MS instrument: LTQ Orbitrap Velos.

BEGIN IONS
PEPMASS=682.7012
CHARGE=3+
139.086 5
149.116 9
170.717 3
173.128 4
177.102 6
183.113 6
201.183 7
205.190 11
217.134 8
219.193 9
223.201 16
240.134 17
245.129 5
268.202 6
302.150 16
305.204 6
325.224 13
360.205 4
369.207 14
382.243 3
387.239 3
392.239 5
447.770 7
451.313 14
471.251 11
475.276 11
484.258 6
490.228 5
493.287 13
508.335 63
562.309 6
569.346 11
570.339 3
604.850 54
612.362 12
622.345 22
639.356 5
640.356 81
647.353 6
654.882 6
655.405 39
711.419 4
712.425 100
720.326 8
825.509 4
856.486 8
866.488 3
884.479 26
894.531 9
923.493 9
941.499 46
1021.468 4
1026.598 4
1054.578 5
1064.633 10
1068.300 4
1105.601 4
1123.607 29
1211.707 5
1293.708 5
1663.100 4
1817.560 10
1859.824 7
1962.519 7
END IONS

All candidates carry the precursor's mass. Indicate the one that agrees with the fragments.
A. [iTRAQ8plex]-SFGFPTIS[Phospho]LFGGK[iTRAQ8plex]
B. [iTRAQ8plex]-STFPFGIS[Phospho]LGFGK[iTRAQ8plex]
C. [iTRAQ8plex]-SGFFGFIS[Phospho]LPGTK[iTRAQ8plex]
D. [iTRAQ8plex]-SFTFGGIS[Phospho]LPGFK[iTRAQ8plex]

Candidate B. Match counts for b and y ions: 8 for A, 12 for B, 3 for C and 4 for D.

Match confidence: 99%
Ion assignments: y1 451.31; y2 508.34; y3 655.41; y4 712.43; y5 825.51; y7 1105.60; b1 392.24; b2 493.29; b3 640.36; b5 884.48; b6 941.50; b7 1054.58; y6-H3PO4 894.53; y6-H3PO4 2+ 447.77; y8-H3PO4 1064.63; y9-H3PO4 1211.71; y10-H3PO4 2+ 654.88; b2-H2O 475.28; b3-H2O 622.35; b6-H2O 923.49; b8-H3PO4 1123.61; b10-H3PO4 1293.71; a3 612.36; a5 856.49; a7 1026.60; int. FP-CO 217.13; int. FP 245.13; int. PFG 302.15